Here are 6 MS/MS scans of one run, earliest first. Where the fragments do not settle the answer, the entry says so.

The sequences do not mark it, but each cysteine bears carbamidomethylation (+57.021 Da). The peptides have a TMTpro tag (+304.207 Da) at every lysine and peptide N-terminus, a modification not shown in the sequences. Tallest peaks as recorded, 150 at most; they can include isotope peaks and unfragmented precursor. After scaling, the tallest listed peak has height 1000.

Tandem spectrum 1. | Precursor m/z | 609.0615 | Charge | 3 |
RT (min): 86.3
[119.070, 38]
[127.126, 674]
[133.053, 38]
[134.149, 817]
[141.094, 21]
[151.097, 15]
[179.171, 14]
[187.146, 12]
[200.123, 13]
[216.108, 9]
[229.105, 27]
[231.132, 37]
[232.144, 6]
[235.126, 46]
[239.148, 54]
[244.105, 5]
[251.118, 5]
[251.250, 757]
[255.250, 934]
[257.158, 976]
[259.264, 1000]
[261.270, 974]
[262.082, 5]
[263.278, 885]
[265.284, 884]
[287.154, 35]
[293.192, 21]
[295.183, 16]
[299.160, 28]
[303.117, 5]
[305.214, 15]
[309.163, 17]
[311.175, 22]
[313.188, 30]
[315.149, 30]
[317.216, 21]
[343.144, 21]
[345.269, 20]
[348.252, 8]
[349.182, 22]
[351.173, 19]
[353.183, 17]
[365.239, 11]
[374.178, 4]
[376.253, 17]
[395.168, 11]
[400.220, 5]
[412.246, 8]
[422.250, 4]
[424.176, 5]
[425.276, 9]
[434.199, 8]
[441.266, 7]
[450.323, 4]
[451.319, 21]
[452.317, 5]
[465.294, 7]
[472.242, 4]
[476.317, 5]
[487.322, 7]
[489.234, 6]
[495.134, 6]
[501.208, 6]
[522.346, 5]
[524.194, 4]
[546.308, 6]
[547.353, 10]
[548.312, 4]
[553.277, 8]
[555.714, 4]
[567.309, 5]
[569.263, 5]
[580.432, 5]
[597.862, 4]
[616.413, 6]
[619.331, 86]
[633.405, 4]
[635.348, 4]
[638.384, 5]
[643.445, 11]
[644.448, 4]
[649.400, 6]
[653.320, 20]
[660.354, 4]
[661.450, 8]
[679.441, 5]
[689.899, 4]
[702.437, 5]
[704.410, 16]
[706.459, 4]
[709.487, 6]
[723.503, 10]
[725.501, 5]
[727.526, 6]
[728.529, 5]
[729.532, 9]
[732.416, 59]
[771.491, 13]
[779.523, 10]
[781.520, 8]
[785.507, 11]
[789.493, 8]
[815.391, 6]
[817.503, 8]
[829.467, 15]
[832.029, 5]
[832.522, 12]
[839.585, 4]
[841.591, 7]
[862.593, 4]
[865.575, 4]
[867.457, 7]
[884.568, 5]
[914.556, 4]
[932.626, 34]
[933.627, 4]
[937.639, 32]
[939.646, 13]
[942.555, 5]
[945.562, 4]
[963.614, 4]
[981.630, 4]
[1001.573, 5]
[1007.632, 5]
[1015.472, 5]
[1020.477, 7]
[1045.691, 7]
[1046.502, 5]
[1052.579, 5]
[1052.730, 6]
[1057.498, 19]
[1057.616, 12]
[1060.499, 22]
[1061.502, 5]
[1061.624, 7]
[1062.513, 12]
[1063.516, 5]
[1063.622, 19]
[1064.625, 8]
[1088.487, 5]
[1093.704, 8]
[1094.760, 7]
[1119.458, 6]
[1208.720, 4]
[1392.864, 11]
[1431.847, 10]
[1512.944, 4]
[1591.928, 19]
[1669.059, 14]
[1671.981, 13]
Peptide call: AQDLPLKK
Confidence: strong, 90%
Molecular formula: C65[13C]21H148N14[15N]6O21; Monoisotopic mass: 1824.1655 Da; Bond coverage: 6 of 7; Measured neutral mass: 1824.163 Da
Matched peaks:
451.32: y1
376.25: b1
619.33: b3
732.42: b4
829.47: b5
942.56: b6
348.25: a1
476.32: a2
914.56: a6
305.21: cleaved tag
127.13: reporter ion
134.15: reporter ion

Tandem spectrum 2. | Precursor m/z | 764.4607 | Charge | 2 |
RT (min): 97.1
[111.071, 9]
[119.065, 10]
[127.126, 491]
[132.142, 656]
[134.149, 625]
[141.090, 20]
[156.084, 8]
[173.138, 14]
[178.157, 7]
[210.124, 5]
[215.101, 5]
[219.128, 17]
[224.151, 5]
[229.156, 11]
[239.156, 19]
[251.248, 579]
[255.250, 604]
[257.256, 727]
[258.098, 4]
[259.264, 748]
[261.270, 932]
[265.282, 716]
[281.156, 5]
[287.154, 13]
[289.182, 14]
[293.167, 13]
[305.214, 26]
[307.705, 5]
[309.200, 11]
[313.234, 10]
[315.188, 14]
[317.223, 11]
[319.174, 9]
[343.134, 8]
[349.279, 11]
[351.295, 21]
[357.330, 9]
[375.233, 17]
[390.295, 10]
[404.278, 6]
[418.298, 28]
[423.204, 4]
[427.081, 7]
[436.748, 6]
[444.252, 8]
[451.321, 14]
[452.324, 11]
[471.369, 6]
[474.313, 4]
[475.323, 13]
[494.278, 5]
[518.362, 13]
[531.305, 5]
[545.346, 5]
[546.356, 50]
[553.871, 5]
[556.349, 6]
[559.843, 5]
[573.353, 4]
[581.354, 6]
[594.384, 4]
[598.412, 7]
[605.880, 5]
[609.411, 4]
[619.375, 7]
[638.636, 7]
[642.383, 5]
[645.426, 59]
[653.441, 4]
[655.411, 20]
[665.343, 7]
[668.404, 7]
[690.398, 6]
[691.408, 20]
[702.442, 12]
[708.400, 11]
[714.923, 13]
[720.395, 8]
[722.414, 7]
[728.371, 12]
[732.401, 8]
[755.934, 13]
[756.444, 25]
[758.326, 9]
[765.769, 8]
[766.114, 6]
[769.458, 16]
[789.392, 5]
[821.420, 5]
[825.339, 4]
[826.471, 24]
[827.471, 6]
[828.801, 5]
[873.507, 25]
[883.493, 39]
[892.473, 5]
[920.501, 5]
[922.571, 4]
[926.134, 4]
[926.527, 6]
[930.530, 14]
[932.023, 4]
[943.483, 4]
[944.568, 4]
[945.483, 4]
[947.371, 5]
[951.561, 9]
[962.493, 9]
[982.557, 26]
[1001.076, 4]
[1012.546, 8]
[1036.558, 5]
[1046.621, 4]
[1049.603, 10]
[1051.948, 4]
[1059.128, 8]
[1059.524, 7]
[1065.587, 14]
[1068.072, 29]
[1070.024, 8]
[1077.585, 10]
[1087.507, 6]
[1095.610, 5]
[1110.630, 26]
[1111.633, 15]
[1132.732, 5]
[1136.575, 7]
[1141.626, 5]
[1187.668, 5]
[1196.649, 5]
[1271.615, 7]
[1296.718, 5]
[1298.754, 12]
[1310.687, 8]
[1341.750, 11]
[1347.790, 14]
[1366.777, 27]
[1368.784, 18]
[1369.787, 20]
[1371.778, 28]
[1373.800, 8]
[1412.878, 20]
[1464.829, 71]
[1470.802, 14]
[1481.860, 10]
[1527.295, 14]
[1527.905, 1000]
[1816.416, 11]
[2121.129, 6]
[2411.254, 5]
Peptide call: LGAVGGNGFK
Confidence: strong, 90%
Molecular formula: C57[13C]14H116N14[15N]4O18; Monoisotopic mass: 1526.9066 Da; Bond coverage: 9 of 9; Protein: Elongator complex protein 1 (Elp1, G3H9F5); Measured neutral mass: 1526.907 Da
Matched peaks:
451.32: y1
655.41: y3
769.46: y4
826.47: y5
883.49: y6
982.56: y7
1110.63: y9
418.30: b1
475.32: b2
546.36: b3
645.43: b4
702.44: b5
873.51: b7
930.53: b8
1077.59: b9
581.35: y2-NH3
1036.56: y8-NH3
518.36: a3
1049.60: a9
755.93: precursor-NH3^2
1527.91: precursor
305.21: cleaved tag
127.13: reporter ion
132.14: reporter ion
134.15: reporter ion
827.47: y5 13C
1111.63: y9 13C

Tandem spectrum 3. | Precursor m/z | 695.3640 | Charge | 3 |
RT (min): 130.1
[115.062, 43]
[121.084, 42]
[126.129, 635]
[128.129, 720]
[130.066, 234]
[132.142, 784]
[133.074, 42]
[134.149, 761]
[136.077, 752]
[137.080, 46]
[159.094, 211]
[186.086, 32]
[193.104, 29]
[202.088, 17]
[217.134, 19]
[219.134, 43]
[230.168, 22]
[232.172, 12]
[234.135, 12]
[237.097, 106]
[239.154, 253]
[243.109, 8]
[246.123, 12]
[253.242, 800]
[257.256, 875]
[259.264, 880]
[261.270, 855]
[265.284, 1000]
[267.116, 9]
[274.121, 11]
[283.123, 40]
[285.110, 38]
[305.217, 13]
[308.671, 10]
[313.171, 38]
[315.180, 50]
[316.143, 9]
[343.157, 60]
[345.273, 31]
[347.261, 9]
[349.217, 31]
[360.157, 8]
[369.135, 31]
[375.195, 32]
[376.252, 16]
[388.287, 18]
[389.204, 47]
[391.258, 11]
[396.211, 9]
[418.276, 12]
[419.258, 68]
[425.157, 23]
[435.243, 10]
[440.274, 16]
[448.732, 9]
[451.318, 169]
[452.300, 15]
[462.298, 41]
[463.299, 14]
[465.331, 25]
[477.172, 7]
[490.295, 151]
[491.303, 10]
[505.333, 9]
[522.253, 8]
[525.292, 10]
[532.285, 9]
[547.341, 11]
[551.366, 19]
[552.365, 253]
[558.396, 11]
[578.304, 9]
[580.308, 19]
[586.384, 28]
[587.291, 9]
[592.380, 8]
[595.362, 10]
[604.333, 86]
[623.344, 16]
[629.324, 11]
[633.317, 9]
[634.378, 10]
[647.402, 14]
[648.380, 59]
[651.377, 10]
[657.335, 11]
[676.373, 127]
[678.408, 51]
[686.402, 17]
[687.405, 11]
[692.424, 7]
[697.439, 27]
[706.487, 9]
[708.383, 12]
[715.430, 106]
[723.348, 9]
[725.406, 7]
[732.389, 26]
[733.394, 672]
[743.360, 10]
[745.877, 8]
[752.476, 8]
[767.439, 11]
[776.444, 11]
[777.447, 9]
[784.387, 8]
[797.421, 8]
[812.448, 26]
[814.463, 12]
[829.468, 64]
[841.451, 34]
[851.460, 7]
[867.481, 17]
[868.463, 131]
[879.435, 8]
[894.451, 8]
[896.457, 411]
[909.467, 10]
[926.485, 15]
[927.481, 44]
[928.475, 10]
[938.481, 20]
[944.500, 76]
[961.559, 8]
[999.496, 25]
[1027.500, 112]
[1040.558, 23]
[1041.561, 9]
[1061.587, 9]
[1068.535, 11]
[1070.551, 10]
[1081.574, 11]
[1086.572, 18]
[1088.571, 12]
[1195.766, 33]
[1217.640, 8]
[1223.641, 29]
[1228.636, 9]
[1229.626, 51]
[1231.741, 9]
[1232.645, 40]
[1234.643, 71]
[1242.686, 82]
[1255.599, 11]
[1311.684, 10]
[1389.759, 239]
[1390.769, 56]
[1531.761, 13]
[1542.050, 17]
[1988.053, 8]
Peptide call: NAWGYMLDNYTK
Confidence: very strong, 99%
Molecular formula: C83[13C]14H144N18[15N]4O26S; Monoisotopic mass: 2083.0694 Da; Bond coverage: 11 of 11; Measured neutral mass: 2083.070 Da
Matched peaks:
451.32: y1
552.37: y2
715.43: y3
829.47: y4
944.50: y5
419.26: b1
490.30: b2
676.37: b3
733.39: b4
896.46: b5
1027.50: b6
1255.60: b8
349.22: y3-H2O^2
812.45: y4-NH3
926.49: y5-H2O
927.48: y5-NH3
1040.56: y6-NH3
879.44: b5-NH3
391.26: a1
462.30: a2
648.38: a3
868.46: a5
999.50: a6
360.16: internal MLD
136.08: imm Y
159.09: imm W
126.13: reporter ion
128.13: reporter ion
132.14: reporter ion
134.15: reporter ion
137.08: imm Y 13C
463.30: a2 13C
491.30: b2 13C
1041.56: y6-NH3 13C

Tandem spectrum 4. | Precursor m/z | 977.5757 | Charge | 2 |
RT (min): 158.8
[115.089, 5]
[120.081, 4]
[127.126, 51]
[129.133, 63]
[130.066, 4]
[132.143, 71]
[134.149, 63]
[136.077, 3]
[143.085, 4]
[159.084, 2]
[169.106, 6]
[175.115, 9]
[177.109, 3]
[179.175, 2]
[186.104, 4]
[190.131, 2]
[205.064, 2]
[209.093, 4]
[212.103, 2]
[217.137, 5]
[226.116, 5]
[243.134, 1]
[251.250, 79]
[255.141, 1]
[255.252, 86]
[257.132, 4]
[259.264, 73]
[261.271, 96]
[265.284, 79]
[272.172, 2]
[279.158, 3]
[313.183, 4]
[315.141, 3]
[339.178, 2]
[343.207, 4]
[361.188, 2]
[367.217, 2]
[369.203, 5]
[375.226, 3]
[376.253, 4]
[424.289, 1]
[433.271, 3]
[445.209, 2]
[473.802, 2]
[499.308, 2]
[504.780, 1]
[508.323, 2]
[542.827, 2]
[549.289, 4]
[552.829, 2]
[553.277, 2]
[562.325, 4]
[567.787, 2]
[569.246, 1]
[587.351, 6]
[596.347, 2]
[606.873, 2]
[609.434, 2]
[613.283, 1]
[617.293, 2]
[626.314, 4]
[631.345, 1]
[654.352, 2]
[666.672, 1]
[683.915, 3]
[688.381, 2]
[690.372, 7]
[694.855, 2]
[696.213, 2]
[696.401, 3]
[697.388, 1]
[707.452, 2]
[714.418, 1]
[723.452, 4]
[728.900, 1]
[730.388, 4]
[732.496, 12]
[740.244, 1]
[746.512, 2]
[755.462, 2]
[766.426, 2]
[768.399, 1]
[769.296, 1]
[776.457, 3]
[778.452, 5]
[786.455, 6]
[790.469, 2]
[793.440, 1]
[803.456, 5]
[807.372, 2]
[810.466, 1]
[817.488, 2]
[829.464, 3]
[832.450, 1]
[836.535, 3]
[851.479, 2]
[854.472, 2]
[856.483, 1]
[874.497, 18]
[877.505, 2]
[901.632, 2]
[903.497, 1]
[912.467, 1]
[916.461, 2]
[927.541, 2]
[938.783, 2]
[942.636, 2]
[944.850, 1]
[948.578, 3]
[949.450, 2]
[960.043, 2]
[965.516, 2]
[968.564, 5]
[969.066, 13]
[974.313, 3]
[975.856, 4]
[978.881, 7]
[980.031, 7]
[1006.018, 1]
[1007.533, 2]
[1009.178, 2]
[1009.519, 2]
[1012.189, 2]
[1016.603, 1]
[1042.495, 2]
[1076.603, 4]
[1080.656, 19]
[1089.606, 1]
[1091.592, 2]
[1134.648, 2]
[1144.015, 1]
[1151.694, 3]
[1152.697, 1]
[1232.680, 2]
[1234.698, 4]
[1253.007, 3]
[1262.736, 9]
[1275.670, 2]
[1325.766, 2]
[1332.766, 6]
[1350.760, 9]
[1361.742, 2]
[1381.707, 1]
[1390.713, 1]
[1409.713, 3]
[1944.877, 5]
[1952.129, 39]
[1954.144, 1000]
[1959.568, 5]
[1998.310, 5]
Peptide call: AGEQLAPFLPQLIPR
Confidence: weak, 60%
Runners-up: other - weak, 40%
Measured neutral mass: 1953.137 Da
Matched peaks:
272.17: y2
723.45: y6
836.54: y7
1080.66: y9
1151.69: y10
376.25: b1
433.27: b2
562.33: b3
690.37: b4
803.46: b5
874.50: b6
255.14: y2-NH3
1134.65: y10-NH3
856.48: b6-H2O
968.56: precursor-H2O^2
969.07: precursor-NH3^2
1954.14: precursor
120.08: imm F
127.13: reporter ion
129.13: reporter ion
132.14: reporter ion
134.15: reporter ion
1152.70: y10 13C

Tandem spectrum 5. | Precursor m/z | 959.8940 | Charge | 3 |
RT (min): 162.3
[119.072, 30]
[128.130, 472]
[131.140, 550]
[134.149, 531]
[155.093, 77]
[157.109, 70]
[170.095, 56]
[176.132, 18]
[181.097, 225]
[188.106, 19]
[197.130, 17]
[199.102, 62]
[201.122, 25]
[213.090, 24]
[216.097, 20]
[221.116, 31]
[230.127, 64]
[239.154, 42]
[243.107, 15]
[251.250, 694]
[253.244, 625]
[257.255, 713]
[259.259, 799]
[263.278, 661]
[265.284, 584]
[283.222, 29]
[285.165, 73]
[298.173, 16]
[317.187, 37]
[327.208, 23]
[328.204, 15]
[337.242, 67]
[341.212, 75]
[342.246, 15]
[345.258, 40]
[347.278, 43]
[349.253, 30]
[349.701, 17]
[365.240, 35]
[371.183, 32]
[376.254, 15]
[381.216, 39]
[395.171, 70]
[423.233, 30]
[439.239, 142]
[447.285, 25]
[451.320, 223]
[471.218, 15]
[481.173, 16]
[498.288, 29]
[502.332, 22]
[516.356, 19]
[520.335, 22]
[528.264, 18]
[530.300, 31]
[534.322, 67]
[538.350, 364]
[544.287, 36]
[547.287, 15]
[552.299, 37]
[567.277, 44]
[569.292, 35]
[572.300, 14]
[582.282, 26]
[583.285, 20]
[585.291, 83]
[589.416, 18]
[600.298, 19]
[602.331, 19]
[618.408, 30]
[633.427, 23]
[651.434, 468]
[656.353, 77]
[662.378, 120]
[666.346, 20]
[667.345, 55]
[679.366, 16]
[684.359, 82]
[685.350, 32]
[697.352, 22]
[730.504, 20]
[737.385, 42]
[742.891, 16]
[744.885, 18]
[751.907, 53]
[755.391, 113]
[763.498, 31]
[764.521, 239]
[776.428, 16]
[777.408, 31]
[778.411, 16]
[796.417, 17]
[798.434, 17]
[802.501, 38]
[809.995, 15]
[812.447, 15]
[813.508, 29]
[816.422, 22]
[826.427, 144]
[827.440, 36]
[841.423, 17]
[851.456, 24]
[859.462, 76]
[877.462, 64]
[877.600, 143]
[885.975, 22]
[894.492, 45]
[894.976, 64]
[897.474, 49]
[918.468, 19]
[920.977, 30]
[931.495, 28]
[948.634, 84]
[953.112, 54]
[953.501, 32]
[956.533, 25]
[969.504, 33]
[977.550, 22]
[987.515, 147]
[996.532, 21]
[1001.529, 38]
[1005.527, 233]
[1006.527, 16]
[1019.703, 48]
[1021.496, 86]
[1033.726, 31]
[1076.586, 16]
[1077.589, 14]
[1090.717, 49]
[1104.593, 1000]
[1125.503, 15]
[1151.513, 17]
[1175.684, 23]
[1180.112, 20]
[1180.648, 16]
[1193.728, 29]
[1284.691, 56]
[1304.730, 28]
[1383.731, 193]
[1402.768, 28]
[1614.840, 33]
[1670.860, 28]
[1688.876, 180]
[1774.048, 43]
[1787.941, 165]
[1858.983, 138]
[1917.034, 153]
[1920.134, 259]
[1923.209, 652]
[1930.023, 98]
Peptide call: AASQNTQVPTVTEGVAAALLLSK
Confidence: very strong, 99%
Molecular formula: C114[13C]14H219N29[15N]4O40; Monoisotopic mass: 2876.6468 Da; Bond coverage: 17 of 22; Measured neutral mass: 2876.660 Da
Matched peaks:
451.32: y1
538.35: y2
651.43: y3
764.52: y4
877.60: y5
948.63: y6
1090.72: y8
1774.05: y15
376.25: b1
447.29: b2
534.32: b3
662.38: b4
776.43: b5
877.46: b6
1005.53: b7
1104.59: b8
1688.88: b14
1787.94: b15
1858.98: b16
1930.02: b17
520.34: y2-H2O
633.43: y3-H2O
859.46: b6-H2O
987.52: b7-H2O
1284.69: b10-H2O
1383.73: b11-H2O
1614.84: b13-NH3
1670.86: b14-H2O
298.17: internal VPT
528.26: internal PTVTE
585.29: internal PTVTEG
128.13: reporter ion
131.14: reporter ion
134.15: reporter ion
1006.53: b7 13C

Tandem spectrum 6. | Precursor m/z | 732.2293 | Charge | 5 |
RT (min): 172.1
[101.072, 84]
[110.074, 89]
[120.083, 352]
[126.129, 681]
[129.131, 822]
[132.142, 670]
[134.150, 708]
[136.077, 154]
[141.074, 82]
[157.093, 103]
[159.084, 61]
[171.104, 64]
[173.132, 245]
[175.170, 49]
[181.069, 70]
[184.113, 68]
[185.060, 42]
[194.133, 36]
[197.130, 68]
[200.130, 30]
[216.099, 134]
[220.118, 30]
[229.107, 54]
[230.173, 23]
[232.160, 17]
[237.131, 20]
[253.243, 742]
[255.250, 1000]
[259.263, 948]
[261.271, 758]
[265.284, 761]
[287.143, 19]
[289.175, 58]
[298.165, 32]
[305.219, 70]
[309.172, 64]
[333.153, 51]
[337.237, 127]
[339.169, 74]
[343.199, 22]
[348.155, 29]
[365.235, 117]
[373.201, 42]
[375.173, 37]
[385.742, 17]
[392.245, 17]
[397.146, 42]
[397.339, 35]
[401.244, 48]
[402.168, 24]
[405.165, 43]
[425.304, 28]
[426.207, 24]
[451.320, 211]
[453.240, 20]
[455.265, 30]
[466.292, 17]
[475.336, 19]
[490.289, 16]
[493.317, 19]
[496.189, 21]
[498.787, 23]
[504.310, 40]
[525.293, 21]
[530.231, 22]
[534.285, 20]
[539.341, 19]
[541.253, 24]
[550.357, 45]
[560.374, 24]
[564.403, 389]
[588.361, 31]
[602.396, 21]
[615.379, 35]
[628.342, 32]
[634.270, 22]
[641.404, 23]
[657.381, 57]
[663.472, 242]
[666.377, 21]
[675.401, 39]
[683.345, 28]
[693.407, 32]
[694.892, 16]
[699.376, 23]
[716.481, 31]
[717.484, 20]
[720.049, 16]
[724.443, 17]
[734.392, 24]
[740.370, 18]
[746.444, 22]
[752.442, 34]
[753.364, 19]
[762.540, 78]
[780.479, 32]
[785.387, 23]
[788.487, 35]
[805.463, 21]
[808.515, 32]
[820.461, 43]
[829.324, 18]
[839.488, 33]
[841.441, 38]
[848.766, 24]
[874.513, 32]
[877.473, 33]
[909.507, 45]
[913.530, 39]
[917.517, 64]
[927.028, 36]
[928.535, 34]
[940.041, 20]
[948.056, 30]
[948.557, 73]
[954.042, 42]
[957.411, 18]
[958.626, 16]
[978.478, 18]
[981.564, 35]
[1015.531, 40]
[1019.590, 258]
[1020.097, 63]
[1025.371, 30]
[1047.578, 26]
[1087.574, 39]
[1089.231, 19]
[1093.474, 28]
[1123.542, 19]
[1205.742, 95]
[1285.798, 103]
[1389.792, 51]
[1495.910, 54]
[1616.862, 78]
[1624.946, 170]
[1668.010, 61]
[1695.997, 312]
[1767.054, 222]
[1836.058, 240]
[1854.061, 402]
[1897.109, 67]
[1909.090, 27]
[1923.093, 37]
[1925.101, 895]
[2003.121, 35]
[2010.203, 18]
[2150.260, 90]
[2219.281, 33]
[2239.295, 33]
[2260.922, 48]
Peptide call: SPVSIEVLRPLEAASAILSQADSQQVVLK
Confidence: very strong, 99%
Molecular formula: C150[13C]14H280N38[15N]4O50; Monoisotopic mass: 3656.1010 Da; Bond coverage: 17 of 28; Protein: Guanine nucleotide-binding protein-like 3 (Gnl3, A0A3L7GUZ0); Measured neutral mass: 3656.110 Da
Matched peaks:
451.32: y1
564.40: y2
663.47: y3
762.54: y4
981.56: y16^2
392.25: b1
588.36: b3
675.40: b4
788.49: b5
917.52: b6
1285.80: b9
1495.91: b11
1624.95: b12
1696.00: b13
1767.05: b14
1854.06: b15
1925.10: b16
1019.59: b17^2
657.38: b4-H2O
839.49: b13-H2O^2
1836.06: b15-H2O
954.04: b16-H2O^2
560.37: a3
1668.01: a13
1897.11: a16
343.20: internal ASAI
101.07: imm Q
126.13: reporter ion
129.13: reporter ion
132.14: reporter ion
134.15: reporter ion
1020.10: b17^2 13C

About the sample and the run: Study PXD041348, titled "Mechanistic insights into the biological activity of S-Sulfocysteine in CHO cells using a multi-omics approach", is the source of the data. Source organism: Cricetulus griseus. Enzymatic digestion was performed using trypsin. The data come from timsTOF Pro.